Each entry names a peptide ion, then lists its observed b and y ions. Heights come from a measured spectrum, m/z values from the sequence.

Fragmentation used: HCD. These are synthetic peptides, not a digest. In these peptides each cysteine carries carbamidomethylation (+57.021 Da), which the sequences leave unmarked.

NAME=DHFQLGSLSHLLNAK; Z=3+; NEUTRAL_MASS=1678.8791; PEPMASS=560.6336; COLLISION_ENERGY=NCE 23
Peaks
147.113 <5%> "y1+"
218.150 <7%> "y2+"
253.093 <26%> "b2+"
332.193 <4%> "y3+"
348.214 <7%> "y6++"
391.730 <9%> "y7++"
400.162 <7%> "b3+"
445.277 <11%> "y4+"
448.272 <6%> "y8++"
491.788 <3%> "y9++"
493.241 <6%> "b9++"
520.298 <17%> "y10++"
528.220 <6%> "b4+"
558.361 <10%> "y5+"
561.770 <12%> "b10++"
576.840 <16%> "y11++"
618.312 <17%> "b11++"
640.870 <11%> "y12++"
695.420 <12%> "y6+"
714.404 <100%> "y13++"
731.875 <6%> "b13++"
782.452 <12%> "y7+"
785.358 <5%> "b7+"
985.474 <5%> "b9+"
END

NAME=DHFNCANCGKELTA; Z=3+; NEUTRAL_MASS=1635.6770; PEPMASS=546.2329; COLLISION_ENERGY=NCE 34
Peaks
191.103 <48%> "y2+"
253.093 <100%> "b2+"
257.606 <9%> "b4++"
337.621 <18%> "b5++"
373.140 <3%> "b6++"
389.692 <1%> "y7++"
400.162 <45%> "b3+"
430.161 <3%> "b7++"
510.177 <4%> "b8++"
514.204 <46%> "b4+"
561.324 <4%> "y5+"
618.346 <21%> "y6+"
667.256 <26%> "b11++"
674.235 <40%> "b5+"
723.798 <6%> "b12++"
745.272 <19%> "b6+"
778.376 <12%> "y7+"
859.315 <13%> "b7+"
892.419 <8%> "y8+"
1019.346 <6%> "b8+"
1076.367 <12%> "b9+"
END

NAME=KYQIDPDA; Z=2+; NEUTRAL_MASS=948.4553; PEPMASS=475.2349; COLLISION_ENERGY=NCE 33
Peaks
205.082 <13%> "y2+"
292.166 <10%> "b2+"
302.135 <63%> "y3+"
417.162 <10%> "y4+"
420.224 <32%> "b3+"
533.308 <26%> "b4+"
648.335 <100%> "b5+"
860.415 <28%> "b7+"
END